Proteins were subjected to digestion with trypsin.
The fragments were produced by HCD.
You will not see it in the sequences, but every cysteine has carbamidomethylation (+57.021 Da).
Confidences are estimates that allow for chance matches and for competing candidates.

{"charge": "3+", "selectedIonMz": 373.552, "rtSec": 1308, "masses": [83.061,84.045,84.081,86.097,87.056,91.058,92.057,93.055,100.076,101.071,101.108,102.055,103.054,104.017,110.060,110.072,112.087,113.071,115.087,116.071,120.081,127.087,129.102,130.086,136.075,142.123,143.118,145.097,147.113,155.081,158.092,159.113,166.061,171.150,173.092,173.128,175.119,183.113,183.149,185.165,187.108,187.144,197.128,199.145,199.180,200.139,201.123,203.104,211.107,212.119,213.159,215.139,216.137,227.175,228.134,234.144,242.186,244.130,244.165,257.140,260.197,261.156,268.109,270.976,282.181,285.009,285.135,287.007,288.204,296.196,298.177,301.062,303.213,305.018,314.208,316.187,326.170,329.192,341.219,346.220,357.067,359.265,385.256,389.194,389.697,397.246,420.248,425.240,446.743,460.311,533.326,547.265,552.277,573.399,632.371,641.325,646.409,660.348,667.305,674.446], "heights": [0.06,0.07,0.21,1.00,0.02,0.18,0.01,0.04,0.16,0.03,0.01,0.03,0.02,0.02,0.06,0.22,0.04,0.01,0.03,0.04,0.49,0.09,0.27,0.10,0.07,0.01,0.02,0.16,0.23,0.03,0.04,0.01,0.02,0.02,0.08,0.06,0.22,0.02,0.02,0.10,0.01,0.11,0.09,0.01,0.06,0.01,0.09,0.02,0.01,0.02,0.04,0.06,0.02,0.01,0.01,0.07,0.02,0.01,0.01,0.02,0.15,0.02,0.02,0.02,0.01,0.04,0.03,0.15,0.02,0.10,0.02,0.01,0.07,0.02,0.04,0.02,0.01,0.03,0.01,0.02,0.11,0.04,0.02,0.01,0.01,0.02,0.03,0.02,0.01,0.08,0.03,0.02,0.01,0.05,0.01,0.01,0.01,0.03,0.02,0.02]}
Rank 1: no confident match